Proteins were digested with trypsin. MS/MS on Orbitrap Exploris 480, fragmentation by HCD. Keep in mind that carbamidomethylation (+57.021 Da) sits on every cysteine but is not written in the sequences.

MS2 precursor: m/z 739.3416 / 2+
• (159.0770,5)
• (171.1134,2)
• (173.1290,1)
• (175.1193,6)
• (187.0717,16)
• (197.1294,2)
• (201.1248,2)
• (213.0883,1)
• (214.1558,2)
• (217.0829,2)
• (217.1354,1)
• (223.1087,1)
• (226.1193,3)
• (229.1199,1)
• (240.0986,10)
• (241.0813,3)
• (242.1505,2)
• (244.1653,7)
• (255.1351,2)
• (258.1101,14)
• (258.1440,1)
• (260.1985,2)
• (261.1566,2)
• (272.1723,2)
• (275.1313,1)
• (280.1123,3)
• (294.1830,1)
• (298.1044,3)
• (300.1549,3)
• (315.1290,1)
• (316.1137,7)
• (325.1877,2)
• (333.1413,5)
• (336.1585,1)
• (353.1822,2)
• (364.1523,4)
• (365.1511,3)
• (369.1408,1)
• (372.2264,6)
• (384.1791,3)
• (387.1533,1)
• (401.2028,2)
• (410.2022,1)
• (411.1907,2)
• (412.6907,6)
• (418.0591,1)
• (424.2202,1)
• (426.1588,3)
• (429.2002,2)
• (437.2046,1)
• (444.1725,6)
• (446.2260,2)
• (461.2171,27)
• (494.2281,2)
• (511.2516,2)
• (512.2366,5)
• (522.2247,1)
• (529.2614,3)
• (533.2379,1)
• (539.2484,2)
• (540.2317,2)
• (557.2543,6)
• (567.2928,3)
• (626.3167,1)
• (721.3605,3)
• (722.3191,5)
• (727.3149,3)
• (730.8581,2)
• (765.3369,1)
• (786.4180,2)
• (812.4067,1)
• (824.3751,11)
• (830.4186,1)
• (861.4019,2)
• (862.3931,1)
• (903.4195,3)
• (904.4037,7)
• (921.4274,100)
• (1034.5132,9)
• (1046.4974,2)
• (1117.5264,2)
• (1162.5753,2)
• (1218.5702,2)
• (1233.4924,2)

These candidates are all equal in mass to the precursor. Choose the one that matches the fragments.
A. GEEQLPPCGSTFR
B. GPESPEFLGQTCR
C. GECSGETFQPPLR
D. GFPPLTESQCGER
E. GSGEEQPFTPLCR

The answer is A. b and y ions that find a matching peak: 13 for A, 1 for B, 2 for C, 1 for D and 1 for E.

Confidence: 0.99
Interpreted peaks: {"y8": 921.4274, "y8^2": 461.2171, "b2": 187.0717, "int. EQ": 258.1101, "y7": 824.3751, "int. EQ-H2O": 240.0986, "y9": 1034.5132, "b3": 316.1137, "y8-NH3": 904.4037, "y1": 175.1193, "b4": 444.1725, "b5": 557.2543, "y7^2": 412.6907, "a2": 159.0770, "b3-H2O": 298.1044, "a5": 529.2614, "b4-H2O": 426.1588, "y5": 567.2928, "y6": 727.3149, "y8-H2O": 903.4195, "b5-NH3": 540.2317, "int. QL": 242.1505, "int. QL-CO": 214.1558, "y10": 1162.5753, "b5-H2O": 539.2484, "int. EEQ-H2O": 369.1408, "int. EEQ": 387.1533, "int. STF": 336.1585}